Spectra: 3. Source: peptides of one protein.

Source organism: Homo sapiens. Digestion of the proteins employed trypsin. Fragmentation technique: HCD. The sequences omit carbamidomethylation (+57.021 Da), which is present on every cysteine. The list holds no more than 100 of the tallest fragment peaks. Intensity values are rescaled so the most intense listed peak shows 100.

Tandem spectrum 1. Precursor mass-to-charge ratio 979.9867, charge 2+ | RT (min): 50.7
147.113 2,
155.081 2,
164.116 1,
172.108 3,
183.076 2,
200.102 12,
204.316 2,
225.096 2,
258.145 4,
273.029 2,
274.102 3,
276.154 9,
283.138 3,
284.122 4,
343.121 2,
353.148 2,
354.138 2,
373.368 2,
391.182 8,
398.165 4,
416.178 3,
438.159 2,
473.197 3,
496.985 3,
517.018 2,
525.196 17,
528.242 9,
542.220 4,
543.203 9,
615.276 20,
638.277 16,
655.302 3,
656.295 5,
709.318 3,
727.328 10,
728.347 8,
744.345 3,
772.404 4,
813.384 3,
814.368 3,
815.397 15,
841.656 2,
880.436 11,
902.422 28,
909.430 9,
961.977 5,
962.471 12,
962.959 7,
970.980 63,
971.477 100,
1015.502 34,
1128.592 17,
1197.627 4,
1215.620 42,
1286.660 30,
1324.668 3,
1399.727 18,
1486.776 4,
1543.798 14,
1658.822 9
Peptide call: QATDGSLASILSSLSHDEK (99%)
Annotation: y1+ +K at 147.11; y2+ +E at 276.15; y3+ +D at 391.18; y4+ +H at 528.24; y5+ +S at 615.28; y6+ +L at 728.35; y7+ +S at 815.40; y8+ +S at 902.42; y9+ +L at 1015.50; y10+ +I at 1128.59; y11+ +S at 1215.62; y12+ +A at 1286.66; y13+ +L at 1399.73; y14+ +S at 1486.78; y15+ +G at 1543.80; y15++ at 772.40; y16+ +D at 1658.82; y17++ +T at 880.44; b2+ +QA at 200.10; b4+ +TD at 416.18; b5+ +G at 473.20; b8+ +SLA at 744.35; y2-H2O+ at 258.15; y11-H2O+ at 1197.63; b2-NH3+ at 183.08; b3-H2O+ at 283.14; b3-NH3+ at 284.12; b4-H2O+ at 398.17; b6-H2O+ at 542.22; b6-NH3+ at 543.20; b7-H2O+ at 655.30; b7-NH3+ at 656.30; b8-NH3+ at 727.33; b9-H2O+ at 813.38; b9-NH3+ at 814.37; a2+ at 172.11; prec-H2O++ at 970.98; prec-NH3++ at 971.48; int(SH) at 225.10; int(TDG) at 274.10

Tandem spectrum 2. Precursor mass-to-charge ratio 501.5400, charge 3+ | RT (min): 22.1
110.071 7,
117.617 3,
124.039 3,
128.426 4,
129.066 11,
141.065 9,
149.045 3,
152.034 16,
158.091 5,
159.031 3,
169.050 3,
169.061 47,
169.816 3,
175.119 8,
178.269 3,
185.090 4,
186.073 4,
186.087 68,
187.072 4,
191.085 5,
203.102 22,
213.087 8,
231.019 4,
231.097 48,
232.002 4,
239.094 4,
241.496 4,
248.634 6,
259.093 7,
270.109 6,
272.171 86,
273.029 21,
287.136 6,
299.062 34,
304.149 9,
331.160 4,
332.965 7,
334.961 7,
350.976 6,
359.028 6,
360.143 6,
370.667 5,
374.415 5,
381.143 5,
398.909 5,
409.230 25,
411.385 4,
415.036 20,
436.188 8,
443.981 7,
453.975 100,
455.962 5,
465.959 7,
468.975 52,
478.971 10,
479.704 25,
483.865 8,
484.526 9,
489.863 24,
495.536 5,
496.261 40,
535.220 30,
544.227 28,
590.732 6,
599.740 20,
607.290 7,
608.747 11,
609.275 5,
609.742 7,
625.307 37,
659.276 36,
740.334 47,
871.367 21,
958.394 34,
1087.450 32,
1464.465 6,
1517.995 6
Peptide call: GQTEESMN[Deamidated]ESHPR (90%)
Annotation: y1+ +R at 175.12; y2+ +P at 272.17; y3+ +H at 409.23; y4+ +S at 496.26; y4++ at 248.63; y5+ +E at 625.31; y6+ +N[Deamidated] at 740.33; y6++ at 370.67; y7+ +M at 871.37; y7++ at 436.19; y8+ +S at 958.39; y8++ at 479.70; y9+ +E at 1087.45; y9++ at 544.23; y10++ +E at 608.75; y11++ +T at 659.28; b2+ +GQ at 186.09; b3+ +T at 287.14; y5-H2O+ at 607.29; y5-H2O++ at 304.15; y9-H2O++ at 535.22; y10-H2O++ at 599.74; b2-NH3+ at 169.06; b3-NH3+ at 270.11; a2+ at 158.09; prec-H2O+++ at 495.54; int(TE-CO) at 203.10; int(TE-H2O) at 213.09; int(TE) at 231.10; int(EE) at 259.09; immonium H at 110.07

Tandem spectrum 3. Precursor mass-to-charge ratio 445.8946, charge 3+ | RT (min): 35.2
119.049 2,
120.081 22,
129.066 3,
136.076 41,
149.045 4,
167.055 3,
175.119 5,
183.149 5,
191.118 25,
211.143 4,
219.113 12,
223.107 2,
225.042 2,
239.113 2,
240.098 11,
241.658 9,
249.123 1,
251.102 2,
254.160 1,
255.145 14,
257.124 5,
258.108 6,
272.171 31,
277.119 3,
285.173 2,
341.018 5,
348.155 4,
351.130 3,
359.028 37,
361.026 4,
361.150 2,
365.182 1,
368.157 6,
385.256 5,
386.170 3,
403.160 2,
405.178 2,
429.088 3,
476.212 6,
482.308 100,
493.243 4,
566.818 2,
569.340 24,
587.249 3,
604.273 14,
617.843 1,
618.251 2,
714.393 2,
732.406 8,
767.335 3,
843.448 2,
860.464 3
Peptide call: AFEQQYSPIPR (99%)
Annotation: y1+ +R at 175.12; y2+ +P at 272.17; y3+ +I at 385.26; y4+ +P at 482.31; y4++ at 241.66; y5+ +S at 569.34; y5++ at 285.17; y6+ +Y at 732.41; y7+ +Q at 860.46; b2+ +AF at 219.11; b3+ +E at 348.16; b4+ +Q at 476.21; b5+ +Q at 604.27; b6+ +Y at 767.34; y2-H2O+ at 254.16; y2-NH3+ at 255.15; y6-H2O+ at 714.39; b5-NH3+ at 587.25; a2+ at 191.12; int(PI-CO) at 183.15; int(PI) at 211.14; int(YS-CO) at 223.11; int(EQ-H2O) at 240.10; int(FE-CO) at 249.12; int(YS) at 251.10; int(QQ) at 257.12; int(EQ) at 258.11; int(FE) at 277.12; int(EQQ-H2O) at 368.16; int(EQQ) at 386.17; int(FEQ) at 405.18; immonium F at 120.08; immonium Y at 136.08

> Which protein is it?
NADPH oxidase 1 (NOX1, Q9Y5S8).

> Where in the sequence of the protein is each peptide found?
QATDGSLASILSSLSHDEK (131-149), GQTEESMNESHPR (229-241), AFEQQYSPIPR (368-378).

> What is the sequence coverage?
Coverage = 43/564 residues = 8%.